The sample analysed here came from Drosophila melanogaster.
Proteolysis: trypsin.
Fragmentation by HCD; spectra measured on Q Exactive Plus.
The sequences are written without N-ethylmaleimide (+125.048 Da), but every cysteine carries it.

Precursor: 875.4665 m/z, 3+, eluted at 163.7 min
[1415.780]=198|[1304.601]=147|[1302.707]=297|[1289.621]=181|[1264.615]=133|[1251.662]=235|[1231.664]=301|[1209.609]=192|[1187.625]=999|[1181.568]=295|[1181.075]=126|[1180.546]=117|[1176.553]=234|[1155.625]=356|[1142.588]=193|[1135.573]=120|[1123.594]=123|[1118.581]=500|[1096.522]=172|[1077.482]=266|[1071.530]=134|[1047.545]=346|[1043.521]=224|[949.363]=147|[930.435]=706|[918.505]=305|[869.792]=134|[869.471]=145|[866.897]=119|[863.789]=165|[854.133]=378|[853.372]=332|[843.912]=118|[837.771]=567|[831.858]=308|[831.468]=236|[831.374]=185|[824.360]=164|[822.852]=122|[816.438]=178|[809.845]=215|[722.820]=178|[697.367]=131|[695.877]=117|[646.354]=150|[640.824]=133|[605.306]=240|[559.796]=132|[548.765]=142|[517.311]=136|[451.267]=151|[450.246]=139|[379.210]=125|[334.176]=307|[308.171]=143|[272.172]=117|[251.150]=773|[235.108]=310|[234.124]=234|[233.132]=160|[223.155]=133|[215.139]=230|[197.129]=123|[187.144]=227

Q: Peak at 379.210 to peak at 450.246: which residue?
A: The residue mass of alanine (A) is 71.037, which matches the gap of 71.036.

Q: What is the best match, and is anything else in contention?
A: IHGAANM[Oxidation]NSALLLALAESGKETQLR 0.99

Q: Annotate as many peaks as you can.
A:
- y4, 517.311
- y5 +E, 646.354
- y7 +GK, 831.468
- y8 +S, 918.505
- y9 +E, 1047.545
- y10 +A, 1118.581
- y10++, 559.796
- y11 +L, 1231.664
- y12 +A, 1302.707
- y13 +L, 1415.780
- y21++, 1123.594
- y23++ +GA, 1187.625
- y24+++ +H, 837.771
- b2 +IH, 251.150
- b3 +G, 308.171
- b4 +A, 379.210
- b5 +A, 450.246
- b11, 1096.522
- b11++, 548.765
- b12 +L, 1209.609
- b12++, 605.306
- b14++ +LA, 697.367
- y23-CH4SO++, 1155.625
- a2, 223.155
- p-CH4SO+++, 854.133
- p-H2O+++, 869.471
- p-NH3+++, 869.792